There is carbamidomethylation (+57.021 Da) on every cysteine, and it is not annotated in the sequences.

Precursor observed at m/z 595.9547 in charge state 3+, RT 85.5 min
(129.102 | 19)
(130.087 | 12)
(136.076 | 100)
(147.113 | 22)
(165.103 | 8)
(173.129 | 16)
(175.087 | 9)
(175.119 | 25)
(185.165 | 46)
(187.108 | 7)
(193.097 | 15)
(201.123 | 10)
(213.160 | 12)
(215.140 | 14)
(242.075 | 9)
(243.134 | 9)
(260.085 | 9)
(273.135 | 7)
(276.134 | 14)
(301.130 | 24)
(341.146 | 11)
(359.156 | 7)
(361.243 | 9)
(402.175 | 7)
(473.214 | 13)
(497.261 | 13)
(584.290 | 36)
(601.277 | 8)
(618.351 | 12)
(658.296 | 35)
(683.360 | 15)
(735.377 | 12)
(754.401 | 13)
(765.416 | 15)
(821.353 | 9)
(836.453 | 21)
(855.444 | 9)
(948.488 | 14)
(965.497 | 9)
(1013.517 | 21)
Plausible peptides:
1) HYTAQGYEAFQETLK	very strong, 99%
Molecular formula: C81H116N20O26
Calculated monoisotopic mass: 1784.8370 Da
Precursor error: +3.0 ppm
Share of listed intensity explained: 60%
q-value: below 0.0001
Source protein: Thioredoxin domain-containing protein 17 (txdc-17, Q9BL27)
Location: 6-20
Taxon: Caenorhabditis elegans
Residues the ladder does not order: H1-Y2, Q11-E12, T13-L14
Fragment assignments: 129.102 y1-H2O, 130.087 y1-NH3, 136.076 imm. Y, 147.113 y1, 215.140 internal-TL, 273.135 a2, 276.134 internal-FQ, 301.130 b2, 341.146 internal-QET-H2O, 359.156 internal-QET, 361.243 y3, 402.175 b3, 473.214 b4, 584.290 y10-H2O^2, 601.277 b5, 618.351 y5, 658.296 b6, 765.416 y6, 821.353 b7, 836.453 y7, 965.497 y8

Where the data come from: Species listed for the study: Caenorhabditis elegans and Homo sapiens. Digestion was done with trypsin. Recorded with HCD fragmentation (instrument: Q Exactive HF).